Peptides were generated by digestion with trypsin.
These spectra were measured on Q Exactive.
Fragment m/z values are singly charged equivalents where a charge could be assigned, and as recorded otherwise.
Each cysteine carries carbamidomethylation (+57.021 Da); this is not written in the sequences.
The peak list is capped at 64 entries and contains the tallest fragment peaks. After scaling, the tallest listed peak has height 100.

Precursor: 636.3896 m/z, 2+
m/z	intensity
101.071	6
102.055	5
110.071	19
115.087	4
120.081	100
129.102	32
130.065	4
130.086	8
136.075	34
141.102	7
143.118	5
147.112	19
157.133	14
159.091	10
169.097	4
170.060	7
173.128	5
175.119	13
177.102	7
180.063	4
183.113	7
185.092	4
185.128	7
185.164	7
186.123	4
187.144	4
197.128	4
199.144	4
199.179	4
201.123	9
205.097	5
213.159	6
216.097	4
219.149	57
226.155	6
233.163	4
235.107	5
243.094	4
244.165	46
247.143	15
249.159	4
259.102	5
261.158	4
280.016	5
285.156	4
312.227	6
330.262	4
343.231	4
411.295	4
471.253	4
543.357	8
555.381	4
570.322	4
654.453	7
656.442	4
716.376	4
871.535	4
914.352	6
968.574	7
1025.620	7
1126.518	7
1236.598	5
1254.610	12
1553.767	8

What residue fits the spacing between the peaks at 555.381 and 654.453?
Between the peaks lies a gap of 99.072, matching valine (V), for which the residue mass is 99.068.

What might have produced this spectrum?
1. VFSNGIVVLVPK: secure, 99%

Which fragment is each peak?
  120.081 F immonium
  219.149 a2
  244.165 y2
  129.102 y1-H2O
  147.112 y1
  247.143 b2
  130.086 y1-NH3
  185.164 int. IV-CO
  654.453 y6
  1025.620 y10
  312.227 int. IVV
  213.159 int. IV
  226.155 y2-H2O
  259.102 int. SNG
  235.107 int. FS
  199.144 int. VV
  285.156 int. NGI
  343.231 y3
  555.381 y5
  197.128 int. VP
  411.295 int. VVLV

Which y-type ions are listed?
y1, y2, y3, y5, y6 and y10.

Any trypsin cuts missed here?
No site was missed.

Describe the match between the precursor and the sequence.
Taking 636.3897 as the calculated m/z, the error equals -0.2 ppm.